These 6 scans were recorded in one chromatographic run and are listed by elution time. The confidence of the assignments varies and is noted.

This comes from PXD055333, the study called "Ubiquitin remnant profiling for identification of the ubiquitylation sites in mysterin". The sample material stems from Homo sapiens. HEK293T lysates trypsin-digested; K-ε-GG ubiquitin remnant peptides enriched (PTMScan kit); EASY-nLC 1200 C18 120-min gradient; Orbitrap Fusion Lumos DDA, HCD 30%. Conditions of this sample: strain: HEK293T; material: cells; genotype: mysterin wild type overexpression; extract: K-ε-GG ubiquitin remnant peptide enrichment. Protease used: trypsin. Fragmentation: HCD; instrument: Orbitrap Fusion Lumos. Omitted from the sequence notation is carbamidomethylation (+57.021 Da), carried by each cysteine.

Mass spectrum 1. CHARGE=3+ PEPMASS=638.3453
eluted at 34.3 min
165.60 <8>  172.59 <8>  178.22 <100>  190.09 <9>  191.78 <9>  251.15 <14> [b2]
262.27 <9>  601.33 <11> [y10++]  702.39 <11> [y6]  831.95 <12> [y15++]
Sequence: LHATTSTASK[+114.0429]VNTSKPR, 35%; alternatively LHATTSTASKVNTSK[+114.0429]PR, 25%

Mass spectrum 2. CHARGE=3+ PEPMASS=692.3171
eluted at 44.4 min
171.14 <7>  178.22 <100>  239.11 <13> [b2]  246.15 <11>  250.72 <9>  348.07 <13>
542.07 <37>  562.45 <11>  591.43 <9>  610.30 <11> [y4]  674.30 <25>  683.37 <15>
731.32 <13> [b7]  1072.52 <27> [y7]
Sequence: THSQGGYGSQGYK[+114.0429]YNWK, 90%
Chemical formula: C92H127N27O29
Calculated mass: 2073.9293 Da
Share of listed intensity explained: 21%
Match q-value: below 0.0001
Order not fixed by the main ion series: T1-H2, S3-Y7, G8-Q10, G11-K13, Y14-K17

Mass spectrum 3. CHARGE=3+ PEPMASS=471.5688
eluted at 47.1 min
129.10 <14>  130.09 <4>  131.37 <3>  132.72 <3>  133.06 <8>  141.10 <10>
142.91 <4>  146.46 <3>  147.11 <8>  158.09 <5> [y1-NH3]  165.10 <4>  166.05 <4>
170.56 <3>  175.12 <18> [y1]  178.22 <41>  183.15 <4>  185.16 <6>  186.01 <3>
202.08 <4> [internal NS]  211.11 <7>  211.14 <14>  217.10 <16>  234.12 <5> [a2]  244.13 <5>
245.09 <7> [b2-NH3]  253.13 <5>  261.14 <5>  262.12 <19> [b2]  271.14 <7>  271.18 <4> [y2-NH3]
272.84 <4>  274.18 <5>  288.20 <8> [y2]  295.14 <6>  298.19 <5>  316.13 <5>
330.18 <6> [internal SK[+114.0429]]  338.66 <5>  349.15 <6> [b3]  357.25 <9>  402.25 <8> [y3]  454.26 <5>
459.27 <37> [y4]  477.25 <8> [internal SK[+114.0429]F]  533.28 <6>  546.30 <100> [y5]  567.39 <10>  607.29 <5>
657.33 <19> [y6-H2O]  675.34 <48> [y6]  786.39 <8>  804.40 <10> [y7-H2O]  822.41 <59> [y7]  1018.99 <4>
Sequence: FNSK[+114.0429]FESGNLR, 99%
Chemical formula: C61H93N19O20
Calculated mass: 1411.6844 Da
Share of listed intensity explained: 59%
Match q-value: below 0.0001
Order not fixed by the main ion series: F1-N2

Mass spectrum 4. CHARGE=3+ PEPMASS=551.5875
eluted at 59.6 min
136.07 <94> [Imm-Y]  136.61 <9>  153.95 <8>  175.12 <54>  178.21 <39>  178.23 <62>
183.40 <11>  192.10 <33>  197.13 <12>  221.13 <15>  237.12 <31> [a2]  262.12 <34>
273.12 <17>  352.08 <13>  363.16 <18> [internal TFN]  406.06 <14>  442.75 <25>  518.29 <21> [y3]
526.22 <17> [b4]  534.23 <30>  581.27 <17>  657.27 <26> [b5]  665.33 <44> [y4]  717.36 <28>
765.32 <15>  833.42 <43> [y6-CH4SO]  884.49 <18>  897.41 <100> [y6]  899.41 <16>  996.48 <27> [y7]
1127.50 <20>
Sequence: YTFNMVTMM[+15.9949]K[+114.0429]EK, 85%
Chemical formula: C71H113N17O22S3
Calculated mass: 1651.7408 Da
Share of listed intensity explained: 46%
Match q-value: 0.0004
Order not fixed by the main ion series: Y1-N4, T7-M8, K10-K12

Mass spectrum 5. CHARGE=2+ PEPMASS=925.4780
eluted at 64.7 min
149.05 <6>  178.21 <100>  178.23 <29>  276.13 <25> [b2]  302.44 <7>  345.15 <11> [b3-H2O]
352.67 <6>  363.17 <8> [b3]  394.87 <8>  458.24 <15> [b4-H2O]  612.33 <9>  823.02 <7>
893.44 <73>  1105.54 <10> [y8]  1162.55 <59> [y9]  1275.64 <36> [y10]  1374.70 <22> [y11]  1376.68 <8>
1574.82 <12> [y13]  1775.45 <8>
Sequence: FQSIVIGCALEDQK[+114.0429]K, 90%
Chemical formula: C80H132N22O26S
Calculated mass: 1848.9404 Da
Share of listed intensity explained: 43%
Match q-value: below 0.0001
Order not fixed by the main ion series: F1-Q2, C8-K15

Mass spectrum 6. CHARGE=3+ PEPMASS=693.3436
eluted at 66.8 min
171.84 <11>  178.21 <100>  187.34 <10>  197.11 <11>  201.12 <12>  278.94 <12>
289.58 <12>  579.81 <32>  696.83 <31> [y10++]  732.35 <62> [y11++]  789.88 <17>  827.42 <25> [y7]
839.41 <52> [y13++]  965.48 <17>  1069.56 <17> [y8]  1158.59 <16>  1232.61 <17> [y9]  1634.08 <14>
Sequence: ESALTLACYK[+114.0429]GHLDMVR, 90%
Chemical formula: C88H144N26O28S2
Calculated mass: 2077.0085 Da
Share of listed intensity explained: 44%
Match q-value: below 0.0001
Order not fixed by the main ion series: E1-L4, T5-L6, G11-R17